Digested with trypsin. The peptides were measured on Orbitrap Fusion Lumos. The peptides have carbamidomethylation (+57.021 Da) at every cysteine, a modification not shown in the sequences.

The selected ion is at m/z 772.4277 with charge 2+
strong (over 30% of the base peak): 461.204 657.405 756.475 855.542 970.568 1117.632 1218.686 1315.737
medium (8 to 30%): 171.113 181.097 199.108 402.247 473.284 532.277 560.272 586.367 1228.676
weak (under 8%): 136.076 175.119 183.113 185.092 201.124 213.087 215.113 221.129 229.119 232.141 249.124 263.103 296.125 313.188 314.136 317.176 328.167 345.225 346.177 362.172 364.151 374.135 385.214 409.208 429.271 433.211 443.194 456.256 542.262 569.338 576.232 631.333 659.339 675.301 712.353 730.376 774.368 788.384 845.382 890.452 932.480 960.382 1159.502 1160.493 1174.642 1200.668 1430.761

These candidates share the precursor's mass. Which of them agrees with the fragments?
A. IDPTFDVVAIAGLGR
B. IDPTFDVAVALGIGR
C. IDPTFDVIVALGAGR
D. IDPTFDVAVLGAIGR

A fits best. Totals of matched b and y ions: 16 for A, 14 for B, 12 for C and 14 for D.

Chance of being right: 99%
Fragment assignments: internal-VA 171.113, y1 175.119, internal-PT-H2O 181.097, internal-DP-CO 185.092, internal-PT 199.108, a2 201.124, internal-DP 213.087, y2-NH3 215.113, internal-TF-CO 221.129, b2 229.119, y2 232.141, internal-TF 249.124, internal-FD 263.103, internal-DPT-H2O 296.125, internal-AIAG 313.188, internal-DPT 314.136, internal-PTF-H2O 328.167, y3 345.225, internal-PTF 346.177, internal-FDV 362.172, internal-TFD 364.151, y4 402.247, b4-H2O 409.208, y5-NH3 456.256, internal-DPTF 461.204, y5 473.284, internal-PTFDV 560.272, y6-NH3 569.338, y6 586.367, y7 657.405, internal-PTFDVV 659.339, y8 756.475, b7 788.384, y9 855.542, y10 970.568, y11 1117.632, y12-H2O 1200.668, y12 1218.686, y13 1315.737, y14 1430.761